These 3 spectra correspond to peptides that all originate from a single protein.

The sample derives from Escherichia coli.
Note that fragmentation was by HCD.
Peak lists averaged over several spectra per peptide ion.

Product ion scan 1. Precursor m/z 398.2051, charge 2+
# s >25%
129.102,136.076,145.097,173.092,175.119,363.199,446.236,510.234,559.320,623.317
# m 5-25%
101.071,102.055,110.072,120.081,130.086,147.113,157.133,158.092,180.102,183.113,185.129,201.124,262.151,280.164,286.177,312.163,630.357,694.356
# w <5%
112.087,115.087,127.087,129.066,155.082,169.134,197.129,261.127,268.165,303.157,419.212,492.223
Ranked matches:
* TALM[Oxidation]TSR | 99%
What each peak is: imm R-17 = 112.09, a2 = 145.10, b2-18 = 155.08, int AL-28 = 157.13, y1-17 = 158.09, b2 = 173.09, y1 = 175.12, int AL = 185.13, int LM[Oxidation] = 261.13, y2 = 262.15, b3-18 = 268.17, y5-64^2 = 280.16, b3 = 286.18, y5-18^2 = 303.16, y5^2 = 312.16, y3 = 363.20, y4-64 = 446.24, y4-18 = 492.22, y4 = 510.23, y5-64 = 559.32, y5 = 623.32, y6-64 = 630.36, y6 = 694.36

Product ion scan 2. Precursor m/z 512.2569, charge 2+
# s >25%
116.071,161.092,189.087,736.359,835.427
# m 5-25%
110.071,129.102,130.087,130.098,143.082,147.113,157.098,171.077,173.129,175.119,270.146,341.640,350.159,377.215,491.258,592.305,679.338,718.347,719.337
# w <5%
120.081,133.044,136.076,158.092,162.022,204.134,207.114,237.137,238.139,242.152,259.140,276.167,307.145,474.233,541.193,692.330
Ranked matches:
* STVGSTNTTR | 99%
What each peak is: int VG-28 = 129.10, int VG = 157.10, y1-17 = 158.09, a2 = 161.09, b2-18 = 171.08, y1 = 175.12, b2 = 189.09, y2-17 = 259.14, b3-18 = 270.15, y2 = 276.17, y3 = 377.22, y4-17 = 474.23, y4 = 491.26, y5 = 592.31, y6 = 679.34, y7-18 = 718.35, y7-17 = 719.34, y7 = 736.36, y8 = 835.43

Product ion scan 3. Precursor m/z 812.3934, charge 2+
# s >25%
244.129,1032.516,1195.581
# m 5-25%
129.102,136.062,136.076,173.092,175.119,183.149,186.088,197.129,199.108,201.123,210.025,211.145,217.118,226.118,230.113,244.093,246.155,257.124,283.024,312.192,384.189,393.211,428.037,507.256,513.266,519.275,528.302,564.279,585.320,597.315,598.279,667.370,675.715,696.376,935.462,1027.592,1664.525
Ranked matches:
* TAAGQYPSETVAAMAR | 99%
What each peak is: imm Y = 136.08, b2 = 173.09, y1 = 175.12, int GQ = 186.09, int TV = 201.12, b3-18 = 226.12, b3 = 244.13, y2 = 246.16, int AGQ = 257.12, y5 = 519.28, y9 = 935.46, y10 = 1032.52, y11 = 1195.58

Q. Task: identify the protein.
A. Pyruvate kinase II (pykA, P21599).

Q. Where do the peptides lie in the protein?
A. TAAGQYPSETVAAMAR (321-336), TALMTSR (391-397), STVGSTNTTR (466-475).

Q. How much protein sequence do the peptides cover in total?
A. Sequence coverage: 33/480 residues, 7%.